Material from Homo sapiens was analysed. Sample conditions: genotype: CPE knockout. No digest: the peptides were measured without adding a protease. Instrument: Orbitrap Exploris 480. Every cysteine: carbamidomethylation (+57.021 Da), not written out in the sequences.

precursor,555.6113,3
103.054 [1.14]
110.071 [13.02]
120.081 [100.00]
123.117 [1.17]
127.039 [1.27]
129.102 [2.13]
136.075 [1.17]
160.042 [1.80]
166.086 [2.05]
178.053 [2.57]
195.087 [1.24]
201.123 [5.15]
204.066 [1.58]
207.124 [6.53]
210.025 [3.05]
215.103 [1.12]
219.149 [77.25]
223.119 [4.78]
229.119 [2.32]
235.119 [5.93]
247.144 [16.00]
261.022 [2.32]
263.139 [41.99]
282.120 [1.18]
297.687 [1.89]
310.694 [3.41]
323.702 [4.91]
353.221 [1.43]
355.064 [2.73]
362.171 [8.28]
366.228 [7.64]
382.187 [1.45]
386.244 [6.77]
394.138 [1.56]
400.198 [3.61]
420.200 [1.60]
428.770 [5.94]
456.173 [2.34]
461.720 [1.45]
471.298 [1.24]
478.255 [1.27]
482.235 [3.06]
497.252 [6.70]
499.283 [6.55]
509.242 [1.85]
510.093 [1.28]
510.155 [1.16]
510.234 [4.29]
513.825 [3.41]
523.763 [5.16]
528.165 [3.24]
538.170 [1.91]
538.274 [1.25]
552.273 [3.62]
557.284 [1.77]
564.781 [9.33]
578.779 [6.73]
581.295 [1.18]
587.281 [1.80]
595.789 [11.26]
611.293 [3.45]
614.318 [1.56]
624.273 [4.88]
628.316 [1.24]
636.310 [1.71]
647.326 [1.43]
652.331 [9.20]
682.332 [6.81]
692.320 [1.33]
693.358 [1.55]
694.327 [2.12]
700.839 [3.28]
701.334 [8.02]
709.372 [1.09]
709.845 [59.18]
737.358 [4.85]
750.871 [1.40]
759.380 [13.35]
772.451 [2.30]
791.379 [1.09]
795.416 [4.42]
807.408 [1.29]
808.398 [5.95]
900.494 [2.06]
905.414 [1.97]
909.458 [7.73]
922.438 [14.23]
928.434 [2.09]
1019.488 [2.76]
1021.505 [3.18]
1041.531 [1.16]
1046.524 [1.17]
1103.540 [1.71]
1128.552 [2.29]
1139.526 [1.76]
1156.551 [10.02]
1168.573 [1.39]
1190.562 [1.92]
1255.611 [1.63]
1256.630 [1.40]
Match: FVDLSGHNLANPHPF
Confidence: very high
Lower-ranked matches: none found
Modified residues: none
Formula: C77H109N21O21
Monoisotopic mass: 1663.8107 Da
Mass error: +0.8 ppm
Share of listed intensity explained: 70%
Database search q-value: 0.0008
Source protein: Calsyntenin-1 (CLSTN1, O94985)
Position in protein: 839-853
Order not fixed by the main ion series: none
Fragment annotation:
y1	166.086
y2	263.139
y3	400.198
y4	497.252
y5	611.293
y6	682.332
y7	795.416
y8	909.458
y9	1046.524
y9^2+	523.763
y10	1103.540
y10^2+	552.273
y11	1190.562
y11^2+	595.789
y12^2+	652.331
y13^2+	709.845
y14^2+	759.380
b2	247.144
b3	362.171
b11	1168.573
y3-18	382.187
y11-17^2+	587.281
y13-18^2+	700.839
y13-17^2+	701.334
y14-17^2+	750.871
a2	219.149
internal GH	195.087
internal LS	201.123
internal PH-28	207.124
internal VD	215.103
internal DL	229.119
internal PH	235.119
internal SGH	282.120
internal ANPH	420.200
imm. H	110.071
imm. F	120.081